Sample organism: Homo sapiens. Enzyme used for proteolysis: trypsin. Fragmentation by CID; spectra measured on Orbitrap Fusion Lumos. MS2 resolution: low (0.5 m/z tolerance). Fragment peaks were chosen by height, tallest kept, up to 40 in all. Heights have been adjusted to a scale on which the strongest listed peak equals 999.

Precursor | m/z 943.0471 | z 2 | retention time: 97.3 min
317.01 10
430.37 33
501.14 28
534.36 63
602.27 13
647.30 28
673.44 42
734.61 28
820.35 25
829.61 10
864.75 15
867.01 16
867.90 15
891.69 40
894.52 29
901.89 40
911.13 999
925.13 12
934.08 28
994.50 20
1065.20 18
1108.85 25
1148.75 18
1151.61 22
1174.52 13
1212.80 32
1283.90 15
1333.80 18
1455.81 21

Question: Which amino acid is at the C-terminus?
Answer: Lysine [K].

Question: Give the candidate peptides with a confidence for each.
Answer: (+229.16)-SIATAFAM(+15.99)LSLGTK(+229.16)
Confidence in the match: 99%
Other candidates: n/a

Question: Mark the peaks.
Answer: {"b2+": 430.37, "b3+": 501.14, "y3+": 534.36, "y4+": 647.30, "b5+": 673.44, "y5+": 734.61, "b6+": 820.35, "b7+": 891.69, "prec-H2O++": 934.08, "y7+": 994.50, "b9+": 1151.61, "y9+": 1212.80, "b11-H2O+": 1333.80, "y12+": 1455.81}

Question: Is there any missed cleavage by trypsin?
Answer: None were missed.

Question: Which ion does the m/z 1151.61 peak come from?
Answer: m/z 1151.61 is labelled b9+, which refers to the first 9 residues (SIATAFAML), charge 1+.